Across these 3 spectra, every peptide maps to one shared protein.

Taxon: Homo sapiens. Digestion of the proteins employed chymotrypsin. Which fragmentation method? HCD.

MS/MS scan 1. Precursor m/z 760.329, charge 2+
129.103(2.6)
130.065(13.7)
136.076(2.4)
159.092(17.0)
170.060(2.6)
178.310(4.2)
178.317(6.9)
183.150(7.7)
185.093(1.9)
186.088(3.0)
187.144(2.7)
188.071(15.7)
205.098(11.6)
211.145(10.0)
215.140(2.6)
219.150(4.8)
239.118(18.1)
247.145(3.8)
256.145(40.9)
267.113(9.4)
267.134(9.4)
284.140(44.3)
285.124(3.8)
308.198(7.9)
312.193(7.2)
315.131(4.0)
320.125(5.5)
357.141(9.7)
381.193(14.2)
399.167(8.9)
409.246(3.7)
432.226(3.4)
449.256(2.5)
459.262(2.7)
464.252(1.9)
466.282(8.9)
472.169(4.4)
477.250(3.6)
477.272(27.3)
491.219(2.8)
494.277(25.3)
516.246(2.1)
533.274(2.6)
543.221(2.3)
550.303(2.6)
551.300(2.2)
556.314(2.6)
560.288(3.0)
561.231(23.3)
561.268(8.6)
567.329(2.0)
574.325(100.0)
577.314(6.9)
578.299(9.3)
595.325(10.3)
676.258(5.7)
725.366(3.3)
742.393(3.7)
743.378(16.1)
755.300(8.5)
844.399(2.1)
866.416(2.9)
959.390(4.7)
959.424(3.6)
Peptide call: FVGQEPWDPSGDW
Confidence: confident
Annotated peaks:
129.103(2.6) "n/a"
130.065(13.7) "n/a"
136.076(2.4) "n/a"
159.092(17.0) "Imm-W"
170.060(2.6) "n/a"
178.310(4.2) "n/a"
178.317(6.9) "n/a"
183.150(7.7) "n/a"
185.093(1.9) "n/a"
186.088(3.0) "n/a"
187.144(2.7) "n/a"
188.071(15.7) "n/a"
205.098(11.6) "y1+"
211.145(10.0) "n/a"
215.140(2.6) "n/a"
219.150(4.8) "a2+"
239.118(18.1) "n/a"
247.145(3.8) "b2+"
256.145(40.9) "n/a"
267.113(9.4) "n/a"
267.134(9.4) "n/a"
284.140(44.3) "n/a"
285.124(3.8) "n/a"
308.198(7.9) "n/a"
312.193(7.2) "n/a"
315.131(4.0) "n/a"
320.125(5.5) "y2+"
357.141(9.7) "n/a"
381.193(14.2) "n/a"
399.167(8.9) "n/a"
409.246(3.7) "n/a"
432.226(3.4) "b4+"
449.256(2.5) "n/a"
459.262(2.7) "n/a"
464.252(1.9) "n/a"
466.282(8.9) "n/a"
472.169(4.4) "n/a"
477.250(3.6) "n/a"
477.272(27.3) "n/a"
491.219(2.8) "n/a"
494.277(25.3) "n/a"
516.246(2.1) "n/a"
533.274(2.6) "a5+"
543.221(2.3) "y5-H2O+"
550.303(2.6) "n/a"
551.300(2.2) "n/a"
556.314(2.6) "n/a"
560.288(3.0) "n/a"
561.231(23.3) "y5+"
561.268(8.6) "b5+"
567.329(2.0) "n/a"
574.325(100.0) "n/a"
577.314(6.9) "n/a"
578.299(9.3) "n/a"
595.325(10.3) "n/a"
676.258(5.7) "y6+"
725.366(3.3) "n/a"
742.393(3.7) "n/a"
743.378(16.1) "n/a"
755.300(8.5) "n/a"
844.399(2.1) "b7+"
866.416(2.9) "n/a"
959.390(4.7) "y8+"
959.424(3.6) "b8+"

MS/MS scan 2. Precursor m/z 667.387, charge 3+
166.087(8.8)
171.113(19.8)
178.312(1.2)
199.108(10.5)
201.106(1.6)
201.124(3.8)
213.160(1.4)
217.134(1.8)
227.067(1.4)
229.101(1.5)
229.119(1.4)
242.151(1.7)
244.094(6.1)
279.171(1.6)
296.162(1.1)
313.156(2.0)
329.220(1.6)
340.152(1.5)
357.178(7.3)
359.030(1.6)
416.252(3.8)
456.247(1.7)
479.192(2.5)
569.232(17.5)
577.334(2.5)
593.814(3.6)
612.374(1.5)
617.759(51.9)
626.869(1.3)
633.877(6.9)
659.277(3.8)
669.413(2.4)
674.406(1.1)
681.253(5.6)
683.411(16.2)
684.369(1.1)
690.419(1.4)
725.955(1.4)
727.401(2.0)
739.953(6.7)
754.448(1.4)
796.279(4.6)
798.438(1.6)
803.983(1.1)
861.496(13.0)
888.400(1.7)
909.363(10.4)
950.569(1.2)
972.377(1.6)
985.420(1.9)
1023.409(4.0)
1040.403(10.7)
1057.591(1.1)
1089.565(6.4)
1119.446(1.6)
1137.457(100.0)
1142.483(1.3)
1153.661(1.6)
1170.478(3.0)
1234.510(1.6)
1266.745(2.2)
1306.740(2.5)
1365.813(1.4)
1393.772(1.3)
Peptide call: VTKSPVDAGKAVIVIQDIF
Confidence: confident
Annotated peaks:
166.087(8.8) "y1+"
171.113(19.8) "n/a"
178.312(1.2) "n/a"
199.108(10.5) "n/a"
201.106(1.6) "n/a"
201.124(3.8) "b2+"
213.160(1.4) "n/a"
217.134(1.8) "n/a"
227.067(1.4) "n/a"
229.101(1.5) "n/a"
229.119(1.4) "n/a"
242.151(1.7) "n/a"
244.094(6.1) "n/a"
279.171(1.6) "y2+"
296.162(1.1) "n/a"
313.156(2.0) "n/a"
329.220(1.6) "b3+"
340.152(1.5) "n/a"
357.178(7.3) "n/a"
359.030(1.6) "n/a"
416.252(3.8) "b4+"
456.247(1.7) "n/a"
479.192(2.5) "n/a"
569.232(17.5) "n/a"
577.334(2.5) "b12++"
593.814(3.6) "n/a"
612.374(1.5) "b6+"
617.759(51.9) "n/a"
626.869(1.3) "n/a"
633.877(6.9) "b13++"
659.277(3.8) "n/a"
669.413(2.4) "n/a"
674.406(1.1) "b14-H2O++"
681.253(5.6) "n/a"
683.411(16.2) "b14++"
684.369(1.1) "n/a"
690.419(1.4) "n/a"
725.955(1.4) "n/a"
727.401(2.0) "b7+"
739.953(6.7) "b15++"
754.448(1.4) "n/a"
796.279(4.6) "n/a"
798.438(1.6) "b8+"
803.983(1.1) "b16++"
861.496(13.0) "b17++"
888.400(1.7) "n/a"
909.363(10.4) "n/a"
950.569(1.2) "n/a"
972.377(1.6) "n/a"
985.420(1.9) "n/a"
1023.409(4.0) "n/a"
1040.403(10.7) "n/a"
1057.591(1.1) "n/a"
1089.565(6.4) "n/a"
1119.446(1.6) "n/a"
1137.457(100.0) "n/a"
1142.483(1.3) "n/a"
1153.661(1.6) "b12+"
1170.478(3.0) "n/a"
1234.510(1.6) "n/a"
1266.745(2.2) "b13+"
1306.740(2.5) "n/a"
1365.813(1.4) "b14+"
1393.772(1.3) "n/a"

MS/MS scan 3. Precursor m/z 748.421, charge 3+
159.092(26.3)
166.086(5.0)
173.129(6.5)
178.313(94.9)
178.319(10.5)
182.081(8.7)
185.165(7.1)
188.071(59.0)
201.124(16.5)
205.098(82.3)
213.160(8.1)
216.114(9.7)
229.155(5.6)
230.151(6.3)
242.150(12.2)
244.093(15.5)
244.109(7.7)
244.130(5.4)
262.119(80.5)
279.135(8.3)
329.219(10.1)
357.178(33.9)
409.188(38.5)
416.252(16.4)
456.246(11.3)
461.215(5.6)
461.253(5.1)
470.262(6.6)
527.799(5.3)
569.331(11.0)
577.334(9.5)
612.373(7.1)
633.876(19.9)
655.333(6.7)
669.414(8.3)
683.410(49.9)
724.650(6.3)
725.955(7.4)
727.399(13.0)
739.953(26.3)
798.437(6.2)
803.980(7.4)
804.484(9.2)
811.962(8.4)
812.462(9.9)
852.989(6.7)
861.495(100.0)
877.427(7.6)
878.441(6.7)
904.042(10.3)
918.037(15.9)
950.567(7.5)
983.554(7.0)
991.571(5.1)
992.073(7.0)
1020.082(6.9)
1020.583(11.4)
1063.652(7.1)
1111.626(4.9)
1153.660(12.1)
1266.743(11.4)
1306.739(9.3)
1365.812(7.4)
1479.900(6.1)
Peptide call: VTKSPVDAGKAVIVIQDIFGW
Confidence: confident
Annotated peaks:
159.092(26.3) "Imm-W"
166.086(5.0) "n/a"
173.129(6.5) "a2+"
178.313(94.9) "n/a"
178.319(10.5) "n/a"
182.081(8.7) "n/a"
185.165(7.1) "internal-VI-CO"
188.071(59.0) "n/a"
201.124(16.5) "b2+"
205.098(82.3) "y1+"
213.160(8.1) "internal-VI"
216.114(9.7) "n/a"
229.155(5.6) "n/a"
230.151(6.3) "internal-TK"
242.150(12.2) "internal-IQ"
244.093(15.5) "internal-QD"
244.109(7.7) "y2-H2O+"
244.130(5.4) "n/a"
262.119(80.5) "y2+"
279.135(8.3) "n/a"
329.219(10.1) "b3+"
357.178(33.9) "internal-IQD"
409.188(38.5) "y3+"
416.252(16.4) "b4+"
456.246(11.3) "internal-VIQD"
461.215(5.6) "n/a"
461.253(5.1) "n/a"
470.262(6.6) "internal-IQDI"
527.799(5.3) "b11++"
569.331(11.0) "n/a"
577.334(9.5) "b12++"
612.373(7.1) "b6+"
633.876(19.9) "b13++"
655.333(6.7) "n/a"
669.414(8.3) "n/a"
683.410(49.9) "b14++"
724.650(6.3) "n/a"
725.955(7.4) "n/a"
727.399(13.0) "b7+"
739.953(26.3) "b15++"
798.437(6.2) "b8+"
803.980(7.4) "b16++"
804.484(9.2) "b16++ 13C"
811.962(8.4) "n/a"
812.462(9.9) "n/a"
852.989(6.7) "b17-NH3++"
861.495(100.0) "b17++"
877.427(7.6) "n/a"
878.441(6.7) "y7+"
904.042(10.3) "n/a"
918.037(15.9) "b18++"
950.567(7.5) "n/a"
983.554(7.0) "b10+"
991.571(5.1) "b19++"
992.073(7.0) "b19++ 13C"
1020.082(6.9) "b20++"
1020.583(11.4) "b20++ 13C"
1063.652(7.1) "n/a"
1111.626(4.9) "n/a"
1153.660(12.1) "b12+"
1266.743(11.4) "b13+"
1306.739(9.3) "n/a"
1365.812(7.4) "b14+"
1479.900(6.1) "n/a"

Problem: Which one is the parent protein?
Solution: Carboxymethylenebutenolidase homolog (CMBL, Q96DG6).

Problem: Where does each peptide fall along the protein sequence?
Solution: VTKSPVDAGKAVIVIQDIF (34-52), VTKSPVDAGKAVIVIQDIFGW (34-54), FVGQEPWDPSGDW (79-91).

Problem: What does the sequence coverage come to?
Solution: 14%, that is 34 of 245 residues.